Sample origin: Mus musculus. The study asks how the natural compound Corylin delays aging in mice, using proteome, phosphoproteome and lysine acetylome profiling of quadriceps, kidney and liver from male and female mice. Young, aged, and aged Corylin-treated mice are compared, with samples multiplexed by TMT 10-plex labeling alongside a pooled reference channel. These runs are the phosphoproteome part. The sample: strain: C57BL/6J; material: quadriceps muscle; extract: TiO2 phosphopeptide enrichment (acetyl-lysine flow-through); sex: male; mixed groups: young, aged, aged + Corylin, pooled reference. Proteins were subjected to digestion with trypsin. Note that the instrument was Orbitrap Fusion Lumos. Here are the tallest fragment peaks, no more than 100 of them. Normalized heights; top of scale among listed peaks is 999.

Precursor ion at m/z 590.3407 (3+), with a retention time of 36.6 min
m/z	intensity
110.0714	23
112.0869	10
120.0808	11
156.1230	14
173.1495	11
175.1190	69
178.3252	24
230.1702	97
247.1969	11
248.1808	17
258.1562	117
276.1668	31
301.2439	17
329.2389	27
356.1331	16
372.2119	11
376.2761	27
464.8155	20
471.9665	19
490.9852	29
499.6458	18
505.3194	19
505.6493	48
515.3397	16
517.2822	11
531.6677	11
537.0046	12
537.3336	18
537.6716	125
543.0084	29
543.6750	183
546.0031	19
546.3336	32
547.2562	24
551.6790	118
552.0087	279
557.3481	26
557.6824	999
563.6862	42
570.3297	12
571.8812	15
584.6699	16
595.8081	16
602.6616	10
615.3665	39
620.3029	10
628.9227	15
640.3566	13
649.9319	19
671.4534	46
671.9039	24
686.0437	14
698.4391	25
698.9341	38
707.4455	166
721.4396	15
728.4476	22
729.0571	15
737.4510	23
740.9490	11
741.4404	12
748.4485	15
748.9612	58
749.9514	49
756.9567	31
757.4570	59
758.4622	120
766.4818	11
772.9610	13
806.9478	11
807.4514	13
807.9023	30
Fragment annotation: precursor-H3PO4+++ at 557.68; b8++ at 707.45; y2-H3PO4 at 258.16; intact tag at 230.17; y1 at 175.12; b9-H3PO4++ at 748.96; y8-H3PO4++ at 615.37; b8-NH3++ at 698.93; b1 at 329.24; b8-H2O++ at 698.44; y9-H3PO4++ at 671.90; b4++ at 464.82; b7++ at 649.93; a1 at 301.24; precursor-NH3+++ at 584.67; y2 at 356.13; b5++ at 515.34; b6++ at 571.88; y6-H3PO4++ at 372.21; imm. R-NH3 at 112.09
Possible peptides:
- (tmt)-VLK(tmt)ETIRDT(ph)R [near certain, 99%]
Modifications: a TMT 6/10/11-plex tag on the N-terminus, a TMT 6/10/11-plex tag on K3 and phosphorylation on T9
Formula: C68[13C]8H136N19[15N]2O24P
Monoisotopic mass: 1768.0014 Da
Share of listed intensity explained: 50%
Backbone bonds with an ion: 7 of 9
Residues whose order the peaks leave open: L2-E4